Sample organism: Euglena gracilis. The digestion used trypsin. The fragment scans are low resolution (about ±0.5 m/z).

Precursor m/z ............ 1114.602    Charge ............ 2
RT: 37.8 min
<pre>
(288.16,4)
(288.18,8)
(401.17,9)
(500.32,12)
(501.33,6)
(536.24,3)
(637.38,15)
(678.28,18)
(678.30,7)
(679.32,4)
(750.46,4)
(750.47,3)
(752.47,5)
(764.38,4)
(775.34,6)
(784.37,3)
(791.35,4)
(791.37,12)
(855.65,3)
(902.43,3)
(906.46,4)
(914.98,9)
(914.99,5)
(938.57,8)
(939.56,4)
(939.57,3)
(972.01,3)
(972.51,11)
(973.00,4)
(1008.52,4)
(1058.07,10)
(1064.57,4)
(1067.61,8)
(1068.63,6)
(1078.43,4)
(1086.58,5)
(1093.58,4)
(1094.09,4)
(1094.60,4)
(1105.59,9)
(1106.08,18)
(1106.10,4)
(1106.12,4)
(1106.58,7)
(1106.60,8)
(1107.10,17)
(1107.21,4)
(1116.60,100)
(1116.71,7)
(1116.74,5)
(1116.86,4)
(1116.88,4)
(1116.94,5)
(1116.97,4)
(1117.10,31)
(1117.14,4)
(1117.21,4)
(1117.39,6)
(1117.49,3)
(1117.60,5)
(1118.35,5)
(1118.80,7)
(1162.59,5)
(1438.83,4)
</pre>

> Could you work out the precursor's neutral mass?
2227.189 Da, where the mass equals 2 times (m/z − 1.00728).

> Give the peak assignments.
288.18 y2
401.17 b4
500.32 y4
536.24 a5
637.38 y5
678.28 b6
750.46 y6
791.37 b7
902.43 b8-NH3
914.98 y14++
938.57 y8
939.56 y8 iso1
972.51 y15++
1067.61 y9
1068.63 y9 iso1
1105.59 parent-H2O++

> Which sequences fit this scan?
TLADYNIQK[GG]ESTLHLVLR
Probability correct: 99%